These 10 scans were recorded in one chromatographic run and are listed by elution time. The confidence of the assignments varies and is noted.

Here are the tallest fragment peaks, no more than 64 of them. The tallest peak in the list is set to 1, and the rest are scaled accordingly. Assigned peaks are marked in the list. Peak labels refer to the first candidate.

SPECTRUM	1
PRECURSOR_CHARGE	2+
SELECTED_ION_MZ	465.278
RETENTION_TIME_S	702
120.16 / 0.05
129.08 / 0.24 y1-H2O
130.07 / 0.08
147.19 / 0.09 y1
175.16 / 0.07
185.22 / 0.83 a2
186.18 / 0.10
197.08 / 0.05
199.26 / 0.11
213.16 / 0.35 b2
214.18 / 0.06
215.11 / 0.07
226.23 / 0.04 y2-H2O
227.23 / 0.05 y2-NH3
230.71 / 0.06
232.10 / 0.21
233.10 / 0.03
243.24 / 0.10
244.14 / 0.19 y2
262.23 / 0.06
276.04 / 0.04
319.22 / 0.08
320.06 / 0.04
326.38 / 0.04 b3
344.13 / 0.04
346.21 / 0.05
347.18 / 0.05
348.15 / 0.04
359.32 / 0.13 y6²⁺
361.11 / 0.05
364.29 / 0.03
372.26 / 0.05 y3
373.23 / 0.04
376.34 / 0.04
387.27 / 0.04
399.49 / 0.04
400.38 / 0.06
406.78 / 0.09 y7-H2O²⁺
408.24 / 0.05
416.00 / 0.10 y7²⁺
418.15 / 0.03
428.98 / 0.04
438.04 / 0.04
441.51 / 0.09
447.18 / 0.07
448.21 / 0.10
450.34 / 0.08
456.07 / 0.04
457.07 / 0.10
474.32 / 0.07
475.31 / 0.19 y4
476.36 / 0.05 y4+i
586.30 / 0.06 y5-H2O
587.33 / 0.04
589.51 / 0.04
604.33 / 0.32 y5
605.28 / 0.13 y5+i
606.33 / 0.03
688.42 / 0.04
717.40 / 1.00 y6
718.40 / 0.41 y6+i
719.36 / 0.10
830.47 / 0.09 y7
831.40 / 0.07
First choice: VIIECKPK
Probability correct: 99%
Explained intensity: 62% | Backbone bonds with an ion: 7 of 7 | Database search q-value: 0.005 | Protein: Contactin-1 (CNTN1, Q12860) | Location: 432-439

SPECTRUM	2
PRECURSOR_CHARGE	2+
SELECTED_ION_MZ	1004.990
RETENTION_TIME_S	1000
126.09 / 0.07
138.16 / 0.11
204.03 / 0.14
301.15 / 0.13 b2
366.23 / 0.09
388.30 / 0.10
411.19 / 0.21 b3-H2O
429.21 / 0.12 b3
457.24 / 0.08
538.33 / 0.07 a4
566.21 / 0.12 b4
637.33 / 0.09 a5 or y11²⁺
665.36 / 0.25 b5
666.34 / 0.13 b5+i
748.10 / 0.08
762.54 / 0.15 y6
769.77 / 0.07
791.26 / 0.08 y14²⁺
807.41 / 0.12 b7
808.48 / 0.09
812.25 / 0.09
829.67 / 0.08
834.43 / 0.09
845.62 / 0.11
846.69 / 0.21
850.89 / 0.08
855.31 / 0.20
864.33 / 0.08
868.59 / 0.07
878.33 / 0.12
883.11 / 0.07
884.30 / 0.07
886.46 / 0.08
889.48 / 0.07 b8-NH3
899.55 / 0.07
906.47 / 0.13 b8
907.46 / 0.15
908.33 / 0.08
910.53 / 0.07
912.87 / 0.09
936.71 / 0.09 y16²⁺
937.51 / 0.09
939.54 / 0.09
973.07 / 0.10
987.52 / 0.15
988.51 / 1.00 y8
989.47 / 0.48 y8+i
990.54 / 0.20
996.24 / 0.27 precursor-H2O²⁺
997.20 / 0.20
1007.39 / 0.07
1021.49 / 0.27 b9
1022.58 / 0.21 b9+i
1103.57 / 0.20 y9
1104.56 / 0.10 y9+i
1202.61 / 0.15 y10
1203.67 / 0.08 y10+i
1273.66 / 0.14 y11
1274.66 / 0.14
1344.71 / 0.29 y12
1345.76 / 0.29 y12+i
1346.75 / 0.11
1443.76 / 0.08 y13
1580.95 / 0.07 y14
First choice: HYQHVAAVDPEKAQ[+0.9840]QMR
Probability correct: 50%
Also possible: HYQHVAAVDPEKAQQ[+0.9840]MR (confidence 45%)
These differ only in where the modification sits.
Protein: Amyloid beta precursor like protein 1 (APLP1, P51693) | Location: 430-446

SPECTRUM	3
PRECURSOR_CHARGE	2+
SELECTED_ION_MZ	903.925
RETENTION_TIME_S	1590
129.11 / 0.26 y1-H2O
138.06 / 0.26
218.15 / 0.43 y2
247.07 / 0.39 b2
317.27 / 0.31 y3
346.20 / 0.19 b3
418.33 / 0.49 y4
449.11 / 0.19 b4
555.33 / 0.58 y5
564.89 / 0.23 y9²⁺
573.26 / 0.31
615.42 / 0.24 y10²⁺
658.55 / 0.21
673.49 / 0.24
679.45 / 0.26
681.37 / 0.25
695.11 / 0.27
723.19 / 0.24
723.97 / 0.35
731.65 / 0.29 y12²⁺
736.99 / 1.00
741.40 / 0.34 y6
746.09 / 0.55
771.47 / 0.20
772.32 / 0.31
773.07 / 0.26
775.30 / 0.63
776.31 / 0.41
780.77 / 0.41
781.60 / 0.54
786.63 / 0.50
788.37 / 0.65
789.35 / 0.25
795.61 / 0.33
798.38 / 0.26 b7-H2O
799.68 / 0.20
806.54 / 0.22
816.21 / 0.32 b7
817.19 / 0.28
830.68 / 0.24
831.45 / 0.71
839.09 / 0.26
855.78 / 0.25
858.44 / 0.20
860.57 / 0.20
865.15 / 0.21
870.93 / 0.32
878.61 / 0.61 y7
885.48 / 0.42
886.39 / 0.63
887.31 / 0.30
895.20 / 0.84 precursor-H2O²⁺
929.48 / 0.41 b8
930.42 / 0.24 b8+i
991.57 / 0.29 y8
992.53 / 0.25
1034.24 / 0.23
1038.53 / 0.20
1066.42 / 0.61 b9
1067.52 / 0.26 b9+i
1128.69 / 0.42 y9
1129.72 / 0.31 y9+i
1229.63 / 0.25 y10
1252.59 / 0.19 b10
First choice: MDVCETHLHWHTVAK
Probability correct: 99%
Explained intensity: 40% | Backbone bonds with an ion: 12 of 14 | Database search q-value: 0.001 | Protein: Amyloid-beta precursor protein (APP, P05067) | Location: 141-155

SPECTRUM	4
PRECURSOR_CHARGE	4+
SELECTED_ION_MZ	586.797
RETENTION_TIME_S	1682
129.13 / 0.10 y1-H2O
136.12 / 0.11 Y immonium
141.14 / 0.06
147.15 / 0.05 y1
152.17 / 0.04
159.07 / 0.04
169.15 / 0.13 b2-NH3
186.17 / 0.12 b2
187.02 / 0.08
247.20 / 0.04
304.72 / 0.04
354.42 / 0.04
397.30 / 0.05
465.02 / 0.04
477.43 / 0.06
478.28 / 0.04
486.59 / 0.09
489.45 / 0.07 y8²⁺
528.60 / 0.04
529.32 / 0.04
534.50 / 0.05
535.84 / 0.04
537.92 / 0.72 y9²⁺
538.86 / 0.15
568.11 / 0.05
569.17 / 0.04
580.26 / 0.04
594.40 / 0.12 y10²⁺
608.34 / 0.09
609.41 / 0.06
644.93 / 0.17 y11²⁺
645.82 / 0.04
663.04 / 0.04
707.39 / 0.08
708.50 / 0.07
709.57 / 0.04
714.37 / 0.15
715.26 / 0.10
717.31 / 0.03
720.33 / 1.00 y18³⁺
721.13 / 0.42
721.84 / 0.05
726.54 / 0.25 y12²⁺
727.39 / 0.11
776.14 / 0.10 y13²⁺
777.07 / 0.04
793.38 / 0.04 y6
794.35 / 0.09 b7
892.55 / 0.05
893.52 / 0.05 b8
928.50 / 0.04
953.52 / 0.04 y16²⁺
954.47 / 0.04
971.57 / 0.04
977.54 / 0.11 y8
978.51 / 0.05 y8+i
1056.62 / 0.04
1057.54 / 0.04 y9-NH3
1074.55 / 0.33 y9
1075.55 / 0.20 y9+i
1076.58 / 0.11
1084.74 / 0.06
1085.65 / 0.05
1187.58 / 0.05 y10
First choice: GQPREPQ[+0.9840]VYTLPPSREEMTK
Probability correct: 80%
Also possible: GQ[+0.9840]PREPQVYTLPPSREEMTK (confidence 5%); GQPR[+0.9840]EPQVYTLPPSREEMTK (confidence 5%)
These differ only in where the modification sits.

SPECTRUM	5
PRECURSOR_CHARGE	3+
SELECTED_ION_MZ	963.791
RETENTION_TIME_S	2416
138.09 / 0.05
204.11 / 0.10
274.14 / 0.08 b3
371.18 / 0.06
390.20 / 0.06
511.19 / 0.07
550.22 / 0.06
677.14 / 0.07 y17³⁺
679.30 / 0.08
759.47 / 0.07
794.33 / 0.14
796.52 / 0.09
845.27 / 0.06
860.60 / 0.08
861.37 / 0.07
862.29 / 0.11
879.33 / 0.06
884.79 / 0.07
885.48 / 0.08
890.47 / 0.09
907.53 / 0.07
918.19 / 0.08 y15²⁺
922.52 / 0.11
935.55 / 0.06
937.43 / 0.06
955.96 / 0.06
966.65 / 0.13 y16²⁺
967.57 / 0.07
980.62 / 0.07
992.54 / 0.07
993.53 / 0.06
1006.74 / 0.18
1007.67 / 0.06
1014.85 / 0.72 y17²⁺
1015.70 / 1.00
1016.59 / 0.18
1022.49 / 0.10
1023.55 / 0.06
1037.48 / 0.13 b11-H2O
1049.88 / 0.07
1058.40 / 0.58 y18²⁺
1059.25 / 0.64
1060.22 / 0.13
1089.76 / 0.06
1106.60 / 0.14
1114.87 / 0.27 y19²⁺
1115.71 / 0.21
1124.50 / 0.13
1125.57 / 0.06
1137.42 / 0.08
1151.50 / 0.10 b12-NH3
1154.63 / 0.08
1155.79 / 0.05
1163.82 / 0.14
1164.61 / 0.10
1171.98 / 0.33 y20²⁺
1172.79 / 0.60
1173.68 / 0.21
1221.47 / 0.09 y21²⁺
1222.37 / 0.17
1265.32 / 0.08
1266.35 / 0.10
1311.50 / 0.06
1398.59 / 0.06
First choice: SEGSSVNLSPPLEQC[+57.0215]VPDRGQQYQ[+0.9840]GR
Probability correct: 25%
Also possible: SEGSSVNLSPPLEQ[+0.9840]C[+57.0215]VPDRGQQYQGR (confidence 20%); SEGSSVNLSPPLEQC[+57.0215]VPDRGQ[+0.9840]QYQGR (confidence 15%); SEGSSVNLSPPLEQC[+57.0215]VPDRGQQ[+0.9840]YQGR (confidence 15%)
These differ only in where the modification sits.

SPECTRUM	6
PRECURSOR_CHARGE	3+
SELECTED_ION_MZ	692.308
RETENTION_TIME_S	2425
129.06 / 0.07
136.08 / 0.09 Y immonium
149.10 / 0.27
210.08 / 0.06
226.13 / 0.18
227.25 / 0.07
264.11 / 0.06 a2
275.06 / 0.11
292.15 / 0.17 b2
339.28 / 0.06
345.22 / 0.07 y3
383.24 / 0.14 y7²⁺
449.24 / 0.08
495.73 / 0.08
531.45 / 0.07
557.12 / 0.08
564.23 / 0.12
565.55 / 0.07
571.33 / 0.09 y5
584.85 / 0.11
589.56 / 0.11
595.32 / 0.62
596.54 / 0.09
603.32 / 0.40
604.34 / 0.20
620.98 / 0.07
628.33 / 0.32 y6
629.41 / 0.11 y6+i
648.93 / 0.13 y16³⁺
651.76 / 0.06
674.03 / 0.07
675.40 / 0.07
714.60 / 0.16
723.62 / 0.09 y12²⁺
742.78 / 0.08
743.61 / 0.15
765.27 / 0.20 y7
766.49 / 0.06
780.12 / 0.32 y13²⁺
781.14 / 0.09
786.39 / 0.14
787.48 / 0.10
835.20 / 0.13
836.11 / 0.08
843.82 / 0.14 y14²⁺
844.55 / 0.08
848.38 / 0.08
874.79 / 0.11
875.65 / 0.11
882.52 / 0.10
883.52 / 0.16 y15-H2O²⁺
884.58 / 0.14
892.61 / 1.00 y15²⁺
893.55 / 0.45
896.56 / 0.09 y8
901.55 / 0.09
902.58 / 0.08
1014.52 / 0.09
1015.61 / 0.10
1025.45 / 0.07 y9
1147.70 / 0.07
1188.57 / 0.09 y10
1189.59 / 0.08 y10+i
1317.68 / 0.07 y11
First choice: MC[+57.0215]PQLQQ[+0.9840]YEMHGPEGLR
Probability correct: 65%
Also possible: MC[+57.0215]PQLQ[+0.9840]QYEMHGPEGLR (confidence 20%)
These differ only in where the modification sits.
Protein: Alpha-2-macroglobulin (A2M, P01023) | Location: 688-704

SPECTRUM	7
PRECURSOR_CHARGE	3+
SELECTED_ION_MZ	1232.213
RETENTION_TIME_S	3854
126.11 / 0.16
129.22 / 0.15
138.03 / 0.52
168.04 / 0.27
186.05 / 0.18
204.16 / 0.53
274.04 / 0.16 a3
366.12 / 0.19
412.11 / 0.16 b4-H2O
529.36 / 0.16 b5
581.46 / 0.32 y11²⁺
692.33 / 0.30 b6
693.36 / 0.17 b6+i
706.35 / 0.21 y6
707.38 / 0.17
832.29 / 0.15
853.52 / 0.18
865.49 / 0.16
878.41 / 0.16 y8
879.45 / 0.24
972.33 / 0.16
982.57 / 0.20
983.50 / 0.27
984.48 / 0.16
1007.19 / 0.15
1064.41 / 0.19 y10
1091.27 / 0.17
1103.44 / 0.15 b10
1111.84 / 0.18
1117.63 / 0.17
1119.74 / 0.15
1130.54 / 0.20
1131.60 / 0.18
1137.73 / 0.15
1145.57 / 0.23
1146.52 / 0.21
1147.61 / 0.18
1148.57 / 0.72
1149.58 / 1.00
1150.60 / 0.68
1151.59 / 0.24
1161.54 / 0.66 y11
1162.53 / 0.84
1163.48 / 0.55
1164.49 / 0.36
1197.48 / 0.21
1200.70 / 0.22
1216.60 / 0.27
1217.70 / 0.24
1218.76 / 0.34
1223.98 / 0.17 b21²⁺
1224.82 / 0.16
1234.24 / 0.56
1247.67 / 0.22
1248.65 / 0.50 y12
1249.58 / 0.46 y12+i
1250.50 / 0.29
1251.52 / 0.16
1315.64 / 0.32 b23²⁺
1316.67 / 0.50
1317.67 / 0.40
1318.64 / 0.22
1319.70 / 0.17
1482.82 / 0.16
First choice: ADDKVYPGEQYTYMLLATEEQSPGEGDGNC[+57.0215]VTR via the M+1 peak
Probability correct: 50%
Also possible: ADDKVYPGEQYTYMLLATEEQ[+0.9840]SPGEGDGNC[+57.0215]VTR (confidence 25%)
The extra dalton could be deamidation or an isotope peak.

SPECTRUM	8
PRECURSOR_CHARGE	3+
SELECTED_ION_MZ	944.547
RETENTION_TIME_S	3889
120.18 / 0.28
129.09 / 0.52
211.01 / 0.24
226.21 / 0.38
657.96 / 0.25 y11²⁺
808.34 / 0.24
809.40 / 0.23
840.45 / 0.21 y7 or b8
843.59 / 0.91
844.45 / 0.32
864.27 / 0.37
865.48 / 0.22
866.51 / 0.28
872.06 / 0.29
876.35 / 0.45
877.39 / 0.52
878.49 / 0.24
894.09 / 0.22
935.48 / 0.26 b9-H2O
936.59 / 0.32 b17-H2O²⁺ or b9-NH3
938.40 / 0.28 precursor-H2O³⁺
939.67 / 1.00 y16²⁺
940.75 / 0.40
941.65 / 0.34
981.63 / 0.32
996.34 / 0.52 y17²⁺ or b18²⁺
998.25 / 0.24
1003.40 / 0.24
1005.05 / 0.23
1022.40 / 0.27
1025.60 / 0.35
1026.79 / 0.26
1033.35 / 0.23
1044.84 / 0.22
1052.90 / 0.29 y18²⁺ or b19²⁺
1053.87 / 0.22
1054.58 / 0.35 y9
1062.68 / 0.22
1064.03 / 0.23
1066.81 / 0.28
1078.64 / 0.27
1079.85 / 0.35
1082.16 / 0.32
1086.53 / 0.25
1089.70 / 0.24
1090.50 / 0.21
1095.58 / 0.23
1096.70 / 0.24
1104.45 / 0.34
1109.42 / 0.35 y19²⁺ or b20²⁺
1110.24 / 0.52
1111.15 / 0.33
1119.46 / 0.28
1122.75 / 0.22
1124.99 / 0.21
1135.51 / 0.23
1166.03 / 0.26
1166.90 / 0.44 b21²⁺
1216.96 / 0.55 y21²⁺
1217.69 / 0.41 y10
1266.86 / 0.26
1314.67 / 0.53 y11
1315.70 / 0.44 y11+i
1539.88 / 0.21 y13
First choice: SDPVTLNLLPKLPKPYITINNLNPR via the M+1 peak
Probability correct: 95%
Explained intensity: 31% | Backbone bonds with an ion: 7 of 24 | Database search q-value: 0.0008

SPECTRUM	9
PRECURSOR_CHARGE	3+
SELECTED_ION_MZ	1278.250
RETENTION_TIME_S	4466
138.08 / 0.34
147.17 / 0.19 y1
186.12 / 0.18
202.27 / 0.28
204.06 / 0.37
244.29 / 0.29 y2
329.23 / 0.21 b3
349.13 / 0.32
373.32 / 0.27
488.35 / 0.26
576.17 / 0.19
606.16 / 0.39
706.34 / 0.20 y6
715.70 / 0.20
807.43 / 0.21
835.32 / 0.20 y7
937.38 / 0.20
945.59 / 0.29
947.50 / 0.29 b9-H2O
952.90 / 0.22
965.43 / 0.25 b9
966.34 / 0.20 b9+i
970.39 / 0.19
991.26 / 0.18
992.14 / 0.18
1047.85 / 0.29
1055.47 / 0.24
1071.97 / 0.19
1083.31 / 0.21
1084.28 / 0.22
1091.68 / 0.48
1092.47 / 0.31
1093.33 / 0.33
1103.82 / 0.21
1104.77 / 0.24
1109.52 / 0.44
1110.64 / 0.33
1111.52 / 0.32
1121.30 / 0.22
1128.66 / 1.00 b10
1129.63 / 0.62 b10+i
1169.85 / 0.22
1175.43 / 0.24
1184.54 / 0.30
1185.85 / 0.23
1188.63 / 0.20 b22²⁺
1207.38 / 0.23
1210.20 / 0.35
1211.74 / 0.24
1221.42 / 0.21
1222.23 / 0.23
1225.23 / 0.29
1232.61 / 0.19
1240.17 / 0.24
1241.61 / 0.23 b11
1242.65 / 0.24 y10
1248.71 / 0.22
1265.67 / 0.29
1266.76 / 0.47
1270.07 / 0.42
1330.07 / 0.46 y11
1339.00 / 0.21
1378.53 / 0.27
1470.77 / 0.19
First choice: SIQYTDAGEYIC[+57.0215]TASNTIGQDSQSMYLEVQ[+0.9840]YAPK
Probability correct: 50%
Also possible: SIQYTDAGEYIC[+57.0215]TASNTIGQDSQSMYLEVQYAPK via the M+1 peak (confidence 25%)
The extra dalton could be deamidation or an isotope peak.

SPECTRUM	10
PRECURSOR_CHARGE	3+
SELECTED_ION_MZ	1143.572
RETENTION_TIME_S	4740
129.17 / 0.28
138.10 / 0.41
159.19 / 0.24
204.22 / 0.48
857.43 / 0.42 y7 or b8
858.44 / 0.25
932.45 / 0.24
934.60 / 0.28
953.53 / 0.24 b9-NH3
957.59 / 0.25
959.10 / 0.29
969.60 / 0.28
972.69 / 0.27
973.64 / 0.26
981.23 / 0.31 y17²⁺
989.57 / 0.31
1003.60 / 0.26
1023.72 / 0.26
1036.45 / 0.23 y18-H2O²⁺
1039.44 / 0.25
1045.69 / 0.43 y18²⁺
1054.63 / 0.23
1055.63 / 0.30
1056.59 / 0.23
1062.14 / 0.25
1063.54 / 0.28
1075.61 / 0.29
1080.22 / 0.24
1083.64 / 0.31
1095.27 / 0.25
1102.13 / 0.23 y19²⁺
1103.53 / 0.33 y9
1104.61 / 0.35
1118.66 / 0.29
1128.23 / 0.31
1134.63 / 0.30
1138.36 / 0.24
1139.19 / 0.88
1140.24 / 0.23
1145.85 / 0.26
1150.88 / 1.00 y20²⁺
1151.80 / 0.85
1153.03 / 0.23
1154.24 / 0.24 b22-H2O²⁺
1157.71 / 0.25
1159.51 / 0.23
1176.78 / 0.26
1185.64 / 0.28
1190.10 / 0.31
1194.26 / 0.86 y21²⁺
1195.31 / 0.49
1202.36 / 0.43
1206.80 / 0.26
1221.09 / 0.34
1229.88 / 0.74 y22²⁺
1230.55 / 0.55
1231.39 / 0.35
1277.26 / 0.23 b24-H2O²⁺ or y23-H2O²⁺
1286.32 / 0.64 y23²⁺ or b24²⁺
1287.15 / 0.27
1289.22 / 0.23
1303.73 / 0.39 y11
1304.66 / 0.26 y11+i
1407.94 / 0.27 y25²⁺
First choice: SVQGELGWIASPLEGGWEEVSIMDEKNTPIR via the M+1 peak
Probability correct: 85%
Explained intensity: 31% | Backbone bonds with an ion: 9 of 30 | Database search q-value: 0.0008 | Protein: Ephrin type-A receptor 4 (EPHA4, P54764) | Location: 38-68

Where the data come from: The origin of the sample is Homo sapiens. CSF (1 mL) taken before anesthetic administration, centrifuged within one hour, stored at -80 °C; label-free LC-MS/MS on an Orbitrap Fusion Lumos. Conditions of this sample: material: cerebrospinal fluid. Cleaved with trypsin. Instrument used: Orbitrap Fusion Lumos. Fragmentation used: HCD. MS2 resolution: low (0.5 m/z tolerance).